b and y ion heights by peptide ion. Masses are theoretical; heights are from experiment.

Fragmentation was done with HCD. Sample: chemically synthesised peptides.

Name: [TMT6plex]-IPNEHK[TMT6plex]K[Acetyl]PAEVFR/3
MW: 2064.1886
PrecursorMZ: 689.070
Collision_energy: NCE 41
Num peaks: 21
175.1190 69 y1
322.1874 14 y2
343.2543 100 b1
410.7294 3 b5++
421.2558 32 y3
550.2984 8 y4
554.3500 8 b3
589.3583 8 b6++
621.3355 9 y5
623.3795 11 y8++
674.4111 11 b7++
683.3926 19 b4
691.9089 12 y9++
718.3882 67 y6
756.4302 4 y10++
820.4515 6 b5
822.9773 3 b10++
861.9781 30 y12++
888.4938 27 y7
1245.7517 8 y8
1382.8105 4 y9

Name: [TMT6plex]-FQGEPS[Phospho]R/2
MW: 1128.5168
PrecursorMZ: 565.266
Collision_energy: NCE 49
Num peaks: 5
175.1190 100 y1
377.2386 90 b1
505.2972 77 b2
562.3187 94 b3
691.3613 49 b4

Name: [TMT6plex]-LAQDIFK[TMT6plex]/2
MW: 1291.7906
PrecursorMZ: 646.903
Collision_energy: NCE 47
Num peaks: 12
343.2543 68 b1
376.2757 45 y1
414.2914 34 b2
523.3442 37 y2
542.3500 18 b3
636.4282 25 y3
657.3769 100 b4
751.4551 11 y4
770.4610 12 b5
879.5137 4 y5
917.5294 3 b6
950.5508 8 y6

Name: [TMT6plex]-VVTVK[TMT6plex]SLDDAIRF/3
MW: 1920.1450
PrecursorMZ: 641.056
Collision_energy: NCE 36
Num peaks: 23
166.0863 6 y1
322.1874 7 y2
329.2386 43 b1
428.3070 19 b2
435.2714 4 y3
493.3441 27 b5++
506.3085 86 y4
529.3547 11 b3
536.8602 16 b6++
593.4022 11 b7++
621.3355 49 y5
628.4232 7 b4
647.3718 8 y9++
650.9156 73 b8++
696.9061 4 y10++
708.4291 100 b9++
736.3624 5 y6
743.9477 41 b10++
747.4299 11 y11++
796.9641 24 y12++
800.4897 13 b11++
849.4465 2 y7
936.4785 5 y8

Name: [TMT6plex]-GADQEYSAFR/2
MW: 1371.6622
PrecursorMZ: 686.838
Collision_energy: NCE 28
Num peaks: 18
175.1190 51 y1
287.1917 10 b1
322.1874 5 y2
358.2288 10 b2
393.2245 4 y3
473.2557 100 b3
480.2565 5 y4
601.3143 10 b4
643.3198 27 y5
730.3569 34 b5
772.3624 3 y6
893.4202 8 b6
900.4210 37 y7
980.4523 8 b7
1015.4479 3 y8
1051.4894 13 b8
1086.4851 2 y9
1198.5577 8 b9

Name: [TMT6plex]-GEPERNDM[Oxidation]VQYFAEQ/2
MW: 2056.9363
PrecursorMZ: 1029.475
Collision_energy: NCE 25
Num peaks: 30
147.0764 11 y1
276.1190 8 y2
287.1917 2 b1
347.1561 7 y3
416.2343 31 b2
494.2245 11 y4
514.2540 7 b7++
587.7717 2 b8++
637.3058 3 b9++
642.3297 9 b4
657.2878 9 y5
701.3351 14 b10++
782.8668 29 b11++
785.3464 5 y6
798.4307 2 b5
856.4010 52 b12++
884.4149 2 y7
891.9196 53 b13++
912.4736 2 b6
956.4409 100 b14++
1027.5006 25 b7
1031.4503 5 y8
1174.5360 3 b8
1273.6044 5 b9
1401.6630 5 b10
1416.6212 2 y11
1564.7263 3 b11
1642.7166 4 y13
1711.7947 1 b12
1782.8319 2 b13

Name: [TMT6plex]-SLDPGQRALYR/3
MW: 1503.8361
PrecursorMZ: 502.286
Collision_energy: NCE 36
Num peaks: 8
175.1190 7 y1
317.2022 3 b1
338.1823 1 y2
430.2863 4 b2
451.2664 2 y3
480.7723 100 y8++
522.3035 4 y4
545.3132 56 b3